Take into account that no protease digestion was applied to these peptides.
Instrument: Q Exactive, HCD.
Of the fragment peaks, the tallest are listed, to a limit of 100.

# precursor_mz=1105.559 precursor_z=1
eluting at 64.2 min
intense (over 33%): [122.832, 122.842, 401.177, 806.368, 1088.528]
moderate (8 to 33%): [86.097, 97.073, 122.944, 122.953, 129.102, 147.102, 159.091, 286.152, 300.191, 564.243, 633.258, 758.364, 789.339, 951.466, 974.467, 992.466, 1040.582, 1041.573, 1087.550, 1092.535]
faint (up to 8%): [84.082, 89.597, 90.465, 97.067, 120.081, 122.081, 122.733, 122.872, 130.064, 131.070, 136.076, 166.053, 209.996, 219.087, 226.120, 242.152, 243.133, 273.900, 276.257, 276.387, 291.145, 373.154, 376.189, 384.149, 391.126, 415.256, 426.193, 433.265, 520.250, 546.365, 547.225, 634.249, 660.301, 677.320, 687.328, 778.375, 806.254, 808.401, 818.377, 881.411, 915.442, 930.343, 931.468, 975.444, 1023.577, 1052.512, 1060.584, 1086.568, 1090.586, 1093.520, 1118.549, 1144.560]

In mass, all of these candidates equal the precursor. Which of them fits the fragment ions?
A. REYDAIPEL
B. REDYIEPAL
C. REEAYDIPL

B; REDYIEPAL. Per candidate, the matched b and y ions number 3 for A, 7 for B and 2 for C.

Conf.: good, 90%
Fragment assignments: b6 = 806.368 | b3 = 401.177 | parent-NH3 = 1088.528 | parent-H2O = 1087.550 | b6-NH3 = 789.339 | Imm-L/I = 86.097 | b2 = 286.152 | b8 = 974.467 | b4 = 564.243 | y3 = 300.191 | Imm-Y = 136.076 | b5-NH3 = 660.301 | b5 = 677.320 | a6 = 778.375 | int. IE = 243.133